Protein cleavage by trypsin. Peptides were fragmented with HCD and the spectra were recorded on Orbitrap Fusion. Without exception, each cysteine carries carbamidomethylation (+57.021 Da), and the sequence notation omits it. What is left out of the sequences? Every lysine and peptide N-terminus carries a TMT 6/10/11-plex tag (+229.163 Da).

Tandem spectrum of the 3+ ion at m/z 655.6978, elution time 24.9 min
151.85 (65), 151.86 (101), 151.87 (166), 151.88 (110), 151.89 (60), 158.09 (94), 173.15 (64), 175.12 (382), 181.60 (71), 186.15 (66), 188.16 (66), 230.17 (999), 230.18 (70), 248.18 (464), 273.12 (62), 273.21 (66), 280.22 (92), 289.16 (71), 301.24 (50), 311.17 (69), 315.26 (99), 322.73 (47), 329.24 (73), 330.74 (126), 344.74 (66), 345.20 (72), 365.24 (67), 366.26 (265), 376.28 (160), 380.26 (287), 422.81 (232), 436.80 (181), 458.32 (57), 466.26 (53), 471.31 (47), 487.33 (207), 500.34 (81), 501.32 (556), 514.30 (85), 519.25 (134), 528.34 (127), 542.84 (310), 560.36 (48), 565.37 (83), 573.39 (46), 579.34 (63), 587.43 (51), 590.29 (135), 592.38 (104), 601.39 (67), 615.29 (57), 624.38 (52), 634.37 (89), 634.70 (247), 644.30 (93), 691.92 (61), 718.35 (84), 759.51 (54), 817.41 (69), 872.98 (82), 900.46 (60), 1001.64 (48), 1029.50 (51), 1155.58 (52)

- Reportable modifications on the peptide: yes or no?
  Yes, it bears oxidation on M6.

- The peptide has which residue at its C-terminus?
  R, that is, arginine.

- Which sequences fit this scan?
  {"KTALEM[Oxidation]VQAAGTDR": "99%"}

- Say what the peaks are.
  - y1-NH3, 158.09
- y1, 175.12
- whole tag, 230.17
- y2-NH3, 273.12
- b2 2+, 344.74
- b3 2+, 380.26
- b4 2+, 436.80
- b5 2+, 501.32
- y5, 519.25
- b1, 587.43
- y6, 590.29
- b7 2+, 624.38
- parent-CH4SO 3+, 634.37
- y7, 718.35
- b3, 759.51
- y8, 817.41
- y9-CH4SO, 900.46
- b5, 1001.64
- y10-CH4SO, 1029.50

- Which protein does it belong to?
  DNA-directed RNA polymerases I and III subunit RPAC2 (Polr1d, A0A8I6AK96), residues 24 to 37.

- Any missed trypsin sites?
  1 missed: after K1.

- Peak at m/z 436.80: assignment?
  Peak at m/z 436.80, assigned b4 2+: the first 4 residues (KTAL), charge 2+.

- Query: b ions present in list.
  b1, b2, b3, b4, b5 and b7.